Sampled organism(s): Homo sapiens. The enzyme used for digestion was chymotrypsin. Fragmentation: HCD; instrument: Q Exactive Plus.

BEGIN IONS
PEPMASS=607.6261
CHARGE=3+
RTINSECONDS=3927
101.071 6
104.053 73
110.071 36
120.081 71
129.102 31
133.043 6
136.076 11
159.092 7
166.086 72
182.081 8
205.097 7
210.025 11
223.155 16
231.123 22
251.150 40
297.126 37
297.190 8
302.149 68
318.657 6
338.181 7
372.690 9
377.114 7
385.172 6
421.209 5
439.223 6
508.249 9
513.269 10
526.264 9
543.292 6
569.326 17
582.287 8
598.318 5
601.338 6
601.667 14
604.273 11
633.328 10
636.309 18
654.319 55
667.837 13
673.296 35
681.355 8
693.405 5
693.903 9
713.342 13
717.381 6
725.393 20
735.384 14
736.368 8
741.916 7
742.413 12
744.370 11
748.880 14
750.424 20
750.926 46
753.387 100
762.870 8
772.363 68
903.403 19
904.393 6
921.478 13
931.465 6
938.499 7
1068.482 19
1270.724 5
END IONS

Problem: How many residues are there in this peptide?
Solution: A total of 16 residues.

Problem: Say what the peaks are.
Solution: {"101.071": "immonium Q", "104.053": "immonium M", "110.071": "immonium H", "120.081": "immonium F", "133.043": "immonium C(cam)", "166.086": "y1", "223.155": "a2", "251.150": "b2", "297.126": "y2", "297.190": "int PAK", "318.657": "b6-H2O++", "338.181": "b3", "377.114": "int TDC(cam)", "508.249": "b5-H2O", "513.269": "int PAKTD", "526.264": "b5", "633.328": "b12++", "636.309": "b6-H2O", "654.319": "b6", "673.296": "int PAKTDC(cam)", "713.342": "b13++", "725.393": "a7", "735.384": "b7-H2O", "753.387": "b7", "762.870": "b14++", "921.478": "b9", "1068.482": "y9"}

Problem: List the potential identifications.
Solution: HLSTSQVPAKTDC(cam)VMF
Chance of being right: 99%

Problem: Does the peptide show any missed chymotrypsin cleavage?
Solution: Yes: after L2 (1 in all).